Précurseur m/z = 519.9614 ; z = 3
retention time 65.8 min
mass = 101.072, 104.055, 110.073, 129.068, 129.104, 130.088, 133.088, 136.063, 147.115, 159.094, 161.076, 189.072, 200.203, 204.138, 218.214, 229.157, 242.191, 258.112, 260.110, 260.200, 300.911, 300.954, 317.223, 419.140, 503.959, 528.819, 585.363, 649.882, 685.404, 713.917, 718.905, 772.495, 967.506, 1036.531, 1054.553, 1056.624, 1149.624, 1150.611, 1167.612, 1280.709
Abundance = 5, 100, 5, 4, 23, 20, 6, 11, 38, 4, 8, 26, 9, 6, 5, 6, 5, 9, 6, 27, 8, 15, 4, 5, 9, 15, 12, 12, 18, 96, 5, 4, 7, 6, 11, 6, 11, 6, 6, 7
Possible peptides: {"MGAEIFH(cam)ALASILK": "35%"}
Precursor neutral mass: 1556.862 Da
Assigned peaks: 147.115 = y1+ | 260.200 = y2+ | 1056.624 = y9+ | 528.819 = y9++ | 585.363 = y10++ | 649.882 = y11++ | 685.404 = y12++ | 713.917 = y13++ | 189.072 = b2+ | 260.110 = b3+ | 129.104 = y1-H2O+ | 130.088 = y1-NH3+ | 242.191 = y2-H2O+ | 161.076 = a2+ | 101.072 = int(GA-CO) | 129.068 = int(GA) | 258.112 = int(GAE) | 104.055 = imm. M | 110.073 = imm. H

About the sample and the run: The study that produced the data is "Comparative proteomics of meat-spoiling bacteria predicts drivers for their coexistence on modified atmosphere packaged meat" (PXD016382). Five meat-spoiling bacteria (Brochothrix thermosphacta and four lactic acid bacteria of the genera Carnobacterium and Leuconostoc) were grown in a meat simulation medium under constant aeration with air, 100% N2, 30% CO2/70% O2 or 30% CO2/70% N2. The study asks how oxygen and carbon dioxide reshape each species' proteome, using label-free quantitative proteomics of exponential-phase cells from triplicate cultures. Experimental condition: material: bacterial cells; medium: meat simulation medium; time: exponential growth phase. Protease: trypsin. Recorded with HCD fragmentation (instrument: Q Exactive HF-X).